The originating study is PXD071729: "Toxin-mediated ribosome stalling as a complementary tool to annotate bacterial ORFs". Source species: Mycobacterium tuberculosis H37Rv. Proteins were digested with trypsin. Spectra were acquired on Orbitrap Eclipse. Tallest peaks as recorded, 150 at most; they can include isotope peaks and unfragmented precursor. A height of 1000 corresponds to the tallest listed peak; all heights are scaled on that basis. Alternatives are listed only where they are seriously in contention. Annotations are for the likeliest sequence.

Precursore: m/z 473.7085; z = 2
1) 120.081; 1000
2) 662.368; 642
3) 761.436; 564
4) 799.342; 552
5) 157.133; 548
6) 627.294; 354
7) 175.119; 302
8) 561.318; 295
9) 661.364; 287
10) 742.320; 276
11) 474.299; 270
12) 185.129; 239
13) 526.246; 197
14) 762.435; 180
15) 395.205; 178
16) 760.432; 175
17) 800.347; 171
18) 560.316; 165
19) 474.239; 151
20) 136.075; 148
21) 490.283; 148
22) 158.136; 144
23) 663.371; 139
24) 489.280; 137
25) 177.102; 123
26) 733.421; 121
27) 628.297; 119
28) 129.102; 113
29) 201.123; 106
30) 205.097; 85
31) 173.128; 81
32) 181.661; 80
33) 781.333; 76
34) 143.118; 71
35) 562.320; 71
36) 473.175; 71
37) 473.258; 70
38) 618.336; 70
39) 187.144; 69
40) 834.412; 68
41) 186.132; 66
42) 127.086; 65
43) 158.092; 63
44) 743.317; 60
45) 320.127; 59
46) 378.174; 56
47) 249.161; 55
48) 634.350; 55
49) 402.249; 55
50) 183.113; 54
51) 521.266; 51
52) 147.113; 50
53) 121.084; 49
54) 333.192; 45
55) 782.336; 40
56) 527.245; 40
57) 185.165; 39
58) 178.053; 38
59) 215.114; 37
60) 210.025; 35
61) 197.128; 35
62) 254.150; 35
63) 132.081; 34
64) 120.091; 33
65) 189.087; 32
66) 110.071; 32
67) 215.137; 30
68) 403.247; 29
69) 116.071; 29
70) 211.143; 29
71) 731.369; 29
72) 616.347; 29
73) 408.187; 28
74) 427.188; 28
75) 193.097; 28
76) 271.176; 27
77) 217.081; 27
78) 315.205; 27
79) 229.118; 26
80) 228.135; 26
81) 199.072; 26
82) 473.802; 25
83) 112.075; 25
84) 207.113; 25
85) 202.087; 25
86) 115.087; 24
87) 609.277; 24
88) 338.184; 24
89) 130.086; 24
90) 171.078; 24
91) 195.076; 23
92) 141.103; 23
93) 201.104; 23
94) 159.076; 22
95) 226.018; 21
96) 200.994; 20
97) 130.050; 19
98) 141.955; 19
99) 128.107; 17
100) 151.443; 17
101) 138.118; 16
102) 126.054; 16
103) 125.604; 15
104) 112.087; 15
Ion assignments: 112.087 is imm R-NH3; 120.081 is imm F; 121.084 is imm F+i; 136.075 is imm Y; 158.092 is y1-NH3; 175.119 is y1; 177.102 is a2; 205.097 is b2; 320.127 is b3; 338.184 is y2; 378.174 is y3-NH3; 395.205 is y3; 526.246 is y4; 527.245 is y4+i; 609.277 is y5-H2O; 627.294 is y5; 628.297 is y5+i; 742.320 is y6; 743.317 is y6+i; 781.333 is y7-H2O; 782.336 is y7-H2O+i; 799.342 is y7; 800.347 is y7+i
Hits:
* FGDTMGYR (almost certain)
PTMs: none | Elemental formula: C41H59N11O13S | Monoisotopic mass: 945.4015 Da | Precursor error: +1.1 ppm | Explained intensity: 37% | Bond coverage: 7 of 7 | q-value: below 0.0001 | Protein match: Uncharacterized protein Rv0048c (Rv0048c, P9WM87) | Residues: 159-166 | Measured neutral mass: 945.402 Da
Another precursor seems to contribute: ISEGAAMIR/2 at m/z 474.25, with 201.123 is b2; 490.283 is y4; 561.318 is y5; 618.336 is y6; 834.412 is y8